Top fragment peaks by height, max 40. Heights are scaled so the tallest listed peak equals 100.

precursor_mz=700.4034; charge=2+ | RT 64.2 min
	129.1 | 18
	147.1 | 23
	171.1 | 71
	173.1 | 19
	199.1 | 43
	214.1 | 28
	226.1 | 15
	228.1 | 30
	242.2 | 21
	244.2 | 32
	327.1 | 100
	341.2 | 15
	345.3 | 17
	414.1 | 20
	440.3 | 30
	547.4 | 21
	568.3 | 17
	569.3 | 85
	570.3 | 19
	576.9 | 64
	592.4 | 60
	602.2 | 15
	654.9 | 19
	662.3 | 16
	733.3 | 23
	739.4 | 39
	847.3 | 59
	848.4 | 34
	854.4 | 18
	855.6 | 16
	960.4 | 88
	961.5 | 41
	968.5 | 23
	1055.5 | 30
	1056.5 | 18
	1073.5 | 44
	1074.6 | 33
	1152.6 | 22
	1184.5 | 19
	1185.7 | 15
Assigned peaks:
147.1 → y1
345.3 → y3
547.4 → y5
662.3 → y6
733.3 → y7
847.3 → y8
960.4 → y9
1073.5 → y10
199.1 → b2
327.1 → b3
440.3 → b4
1055.5 → b10
129.1 → y1-18
228.1 → y2-18
1184.5 → y11-17
171.1 → a2
848.4 → y8 isotope
961.5 → y9 isotope
1074.6 → y10 isotope
1185.7 → y11-17 isotope
Proposed sequence: VVQILNADAMVVK
How sure: 99%
Modified residues: none
Mass error: +1.3 ppm
Share of listed intensity explained: 57%
Bonds covered: 9 of 12
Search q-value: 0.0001

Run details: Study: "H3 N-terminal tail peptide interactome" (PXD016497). The sample analysed here came from Xenopus laevis. Sample details: material: egg extract; extract: biotinylated H3.3 N-terminal tail peptide pull-down, streptavidin beads. The protease used was trypsin. The instrument in this experiment was Orbitrap Fusion; ions were fragmented by HCD. Fragment tolerance: 0.5 m/z.